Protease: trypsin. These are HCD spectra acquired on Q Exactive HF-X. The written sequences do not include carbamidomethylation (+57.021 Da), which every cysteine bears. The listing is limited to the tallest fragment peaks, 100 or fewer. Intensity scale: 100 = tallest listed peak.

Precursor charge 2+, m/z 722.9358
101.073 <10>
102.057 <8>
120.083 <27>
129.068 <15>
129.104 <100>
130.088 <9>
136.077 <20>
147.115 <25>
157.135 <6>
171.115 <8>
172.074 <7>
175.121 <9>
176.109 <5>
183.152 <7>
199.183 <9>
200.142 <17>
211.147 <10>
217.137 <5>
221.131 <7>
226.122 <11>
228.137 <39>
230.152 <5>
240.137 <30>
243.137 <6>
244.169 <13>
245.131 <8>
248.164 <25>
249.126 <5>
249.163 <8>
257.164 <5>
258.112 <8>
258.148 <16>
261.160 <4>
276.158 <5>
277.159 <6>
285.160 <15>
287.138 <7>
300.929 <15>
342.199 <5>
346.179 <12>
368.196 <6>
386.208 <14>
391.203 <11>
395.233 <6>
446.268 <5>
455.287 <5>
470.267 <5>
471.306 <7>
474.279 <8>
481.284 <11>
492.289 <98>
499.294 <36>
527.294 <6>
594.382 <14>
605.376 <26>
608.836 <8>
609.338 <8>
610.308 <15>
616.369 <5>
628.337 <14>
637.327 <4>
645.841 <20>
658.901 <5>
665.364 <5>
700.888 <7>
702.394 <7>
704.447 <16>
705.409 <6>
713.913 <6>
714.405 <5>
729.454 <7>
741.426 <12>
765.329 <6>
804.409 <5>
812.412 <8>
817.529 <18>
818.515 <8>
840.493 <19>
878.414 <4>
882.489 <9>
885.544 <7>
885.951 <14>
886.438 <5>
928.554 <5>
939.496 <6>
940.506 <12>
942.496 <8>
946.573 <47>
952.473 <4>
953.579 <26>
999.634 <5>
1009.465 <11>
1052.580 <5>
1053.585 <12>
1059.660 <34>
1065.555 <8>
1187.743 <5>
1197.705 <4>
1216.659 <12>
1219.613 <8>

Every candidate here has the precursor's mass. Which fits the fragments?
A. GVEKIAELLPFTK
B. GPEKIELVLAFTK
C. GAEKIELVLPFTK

Select C (GAEKIELVLPFTK). Matches (b and y ions) = 8 for A, 4 for B and 20 for C.

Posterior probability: 99%
Peaks accounted for: {"129.104": "y1-H2O", "492.289": "y4", "946.573": "y8", "499.294": "b5", "1059.660": "y9", "240.137": "int. EK-H2O", "120.083": "F immonium", "605.376": "y5", "953.579": "b9", "147.115": "y1", "248.164": "y2", "840.493": "b8", "817.529": "y7", "258.148": "int. EK", "704.447": "y6", "129.068": "b2", "386.208": "b4", "628.337": "b6", "594.382": "y10^2", "346.179": "int. PFT", "741.426": "b7", "481.284": "b5-H2O", "211.147": "int. LP", "101.073": "a2", "130.088": "y1-NH3", "474.279": "y4-H2O", "245.131": "int. PF", "102.057": "E immonium", "258.112": "b3", "183.152": "int. LP-CO", "221.131": "int. FT-CO", "395.233": "y3", "368.196": "b4-H2O", "243.137": "int. IE", "658.901": "y11^2", "217.137": "int. PF-CO", "249.126": "int. FT", "230.152": "y2-H2O", "1197.705": "b11"}